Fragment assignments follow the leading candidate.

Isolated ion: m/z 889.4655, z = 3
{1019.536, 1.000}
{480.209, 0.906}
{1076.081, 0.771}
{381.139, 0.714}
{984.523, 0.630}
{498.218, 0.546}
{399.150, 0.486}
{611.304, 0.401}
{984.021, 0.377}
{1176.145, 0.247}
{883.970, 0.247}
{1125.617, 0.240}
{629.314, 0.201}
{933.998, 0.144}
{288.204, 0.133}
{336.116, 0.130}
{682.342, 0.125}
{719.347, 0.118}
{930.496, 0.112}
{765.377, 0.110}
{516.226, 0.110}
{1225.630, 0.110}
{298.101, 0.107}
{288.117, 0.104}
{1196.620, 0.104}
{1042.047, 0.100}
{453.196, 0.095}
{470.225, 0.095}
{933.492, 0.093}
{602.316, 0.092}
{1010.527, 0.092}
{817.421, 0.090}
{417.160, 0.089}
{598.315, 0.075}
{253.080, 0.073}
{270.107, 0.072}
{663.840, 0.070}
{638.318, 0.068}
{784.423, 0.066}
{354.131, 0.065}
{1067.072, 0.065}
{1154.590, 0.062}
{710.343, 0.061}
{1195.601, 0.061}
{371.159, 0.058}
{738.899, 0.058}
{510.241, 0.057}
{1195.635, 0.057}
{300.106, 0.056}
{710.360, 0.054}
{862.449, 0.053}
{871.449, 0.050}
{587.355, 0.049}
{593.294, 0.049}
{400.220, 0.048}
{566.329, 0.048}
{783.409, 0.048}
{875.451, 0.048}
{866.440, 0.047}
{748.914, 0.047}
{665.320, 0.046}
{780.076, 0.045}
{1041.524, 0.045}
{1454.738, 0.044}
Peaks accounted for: 288.117 a2, 288.204 y2, 298.101 b2-H2O, 399.150 b3-H2O, 400.220 internal ATVQ, 417.160 b3, 498.218 b4-H2O, 516.226 b4, 602.316 y5, 611.304 b5-H2O, 629.314 b5, 663.840 y12^2+, 682.342 b6-H2O, 719.347 y13-NH3^2+, 784.423 y14^2+, 817.421 y7, 875.451 y16-NH3^2+, 883.970 y16^2+, 930.496 y8, 933.492 y17^2+, 933.998 y17^2+ isotope, 984.021 y18^2+, 984.523 y18^2+ isotope, 1010.527 b9-H2O, 1019.536 y19^2+, 1067.072 y20-H2O^2+, 1076.081 y20^2+, 1125.617 y21^2+, 1154.590 y10, 1176.145 y22^2+, 1195.635 b11-NH3, 1225.630 y11, 1454.738 y13
Leading candidate: [Carbamidomethyl]-EETVLATVQALQTASHLSQQADLR 65%; else EE[Carbamidomethyl]TVLATVQALQTASHLSQQADLR 5%
The doubt is over which residue is modified.

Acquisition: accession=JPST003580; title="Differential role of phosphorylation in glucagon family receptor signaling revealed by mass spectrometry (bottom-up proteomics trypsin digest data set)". Material from Homo sapiens was analysed. Experimental condition: strain: FreeStyle 293-F; material: cells; treatment: biotinylated GCGR agonist; dose: 1 µM; time: 10 min. The sample was digested using trypsin.